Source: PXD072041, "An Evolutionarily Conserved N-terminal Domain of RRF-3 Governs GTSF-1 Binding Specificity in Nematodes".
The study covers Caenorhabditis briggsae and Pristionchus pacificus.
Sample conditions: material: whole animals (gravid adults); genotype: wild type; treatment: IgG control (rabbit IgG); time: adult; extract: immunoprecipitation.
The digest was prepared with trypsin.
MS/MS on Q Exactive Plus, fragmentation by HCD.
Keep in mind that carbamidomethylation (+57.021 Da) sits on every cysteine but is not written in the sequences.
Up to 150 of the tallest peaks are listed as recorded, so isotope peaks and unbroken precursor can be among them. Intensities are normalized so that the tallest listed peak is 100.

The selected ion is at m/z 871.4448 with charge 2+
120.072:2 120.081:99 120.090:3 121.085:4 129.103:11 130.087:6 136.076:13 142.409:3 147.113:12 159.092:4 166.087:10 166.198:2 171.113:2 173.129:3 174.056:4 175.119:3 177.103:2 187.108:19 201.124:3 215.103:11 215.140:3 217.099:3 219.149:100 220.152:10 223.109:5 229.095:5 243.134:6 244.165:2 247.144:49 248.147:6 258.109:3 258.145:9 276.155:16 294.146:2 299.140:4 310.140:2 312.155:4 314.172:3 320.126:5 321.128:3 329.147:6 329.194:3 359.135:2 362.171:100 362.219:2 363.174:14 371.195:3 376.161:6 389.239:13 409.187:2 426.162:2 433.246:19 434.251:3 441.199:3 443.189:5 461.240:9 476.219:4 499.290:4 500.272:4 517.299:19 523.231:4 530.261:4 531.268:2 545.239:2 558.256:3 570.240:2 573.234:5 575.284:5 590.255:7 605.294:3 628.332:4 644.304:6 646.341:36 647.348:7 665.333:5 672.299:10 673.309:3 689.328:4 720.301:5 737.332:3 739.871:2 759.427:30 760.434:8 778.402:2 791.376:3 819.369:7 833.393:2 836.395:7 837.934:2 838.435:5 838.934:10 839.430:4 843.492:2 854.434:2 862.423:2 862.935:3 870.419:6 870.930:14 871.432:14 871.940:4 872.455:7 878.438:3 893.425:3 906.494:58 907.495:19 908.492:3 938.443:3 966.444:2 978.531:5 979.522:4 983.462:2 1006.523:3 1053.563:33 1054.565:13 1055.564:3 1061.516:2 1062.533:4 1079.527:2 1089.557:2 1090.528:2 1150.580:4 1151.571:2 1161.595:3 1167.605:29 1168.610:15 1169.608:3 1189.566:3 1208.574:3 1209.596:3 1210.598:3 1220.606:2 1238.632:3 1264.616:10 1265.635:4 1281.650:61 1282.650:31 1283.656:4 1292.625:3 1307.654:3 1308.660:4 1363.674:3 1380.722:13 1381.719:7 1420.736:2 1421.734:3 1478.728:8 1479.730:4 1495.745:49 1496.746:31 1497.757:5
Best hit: FVDVNNFFIEQIEK, very strong
PTMs: none
Error: +1.6 ppm
Share of listed intensity explained: 79%
Bonds covered: 12 of 13
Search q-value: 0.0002
Species: Pristionchus pacificus
Neutral mass: 1740.875 Da
Ions assigned: y1 at 147.113; y2 at 276.155; y3 at 389.239; y4 at 517.299; y5 at 646.341; y6 at 759.427; y7 at 906.494; y8 at 1053.563; y9 at 1167.605; y10 at 1281.650; y11 at 1380.722; y12 at 1495.745; b2 at 247.144; b3 at 362.171; b4 at 461.240; b5 at 575.284; b6 at 689.328; b7 at 836.395; b8 at 983.462; y1-H2O at 129.103; y1-NH3 at 130.087; y2-H2O at 258.145; y4-H2O at 499.290; y4-NH3 at 500.272; y5-H2O at 628.332; y9-NH3 at 1150.580; y10-NH3 at 1264.616; y12-NH3 at 1478.728; b5-NH3 at 558.256; b6-NH3 at 672.299; b7-NH3 at 819.369; b8-NH3 at 966.444; b9-NH3 at 1079.527; b10-NH3 at 1208.574; a2 at 219.149; a4 at 433.246; precursor-NH3²⁺ at 862.935; internal VD-CO at 187.108; internal VD at 215.103; internal IE-CO at 215.140; internal NN at 229.095; internal IE at 243.134; internal EQ at 258.109; internal VDV at 314.172; internal DVN at 329.147; internal IEQ at 371.195; internal NNF at 376.161; internal NFF at 409.187; internal DVNN at 443.189; internal NNFF at 523.231; F immonium at 120.081; F immonium iso1 at 121.085; a2 iso1 at 220.152; b2 iso1 at 248.147; b3 iso1 at 363.174; a4 iso1 at 434.251; y5 iso1 at 647.348; b6-NH3 iso1 at 673.309; y6 iso1 at 760.434; y7 iso1 at 907.495; y7 iso2 at 908.492; y8 iso1 at 1054.565; y8 iso2 at 1055.564; y9 iso1 at 1168.610; y9 iso2 at 1169.608; y10 iso1 at 1282.650; y10 iso2 at 1283.656; y11 iso1 at 1381.719; y12-NH3 iso1 at 1479.730; y12 iso1 at 1496.746; y12 iso2 at 1497.757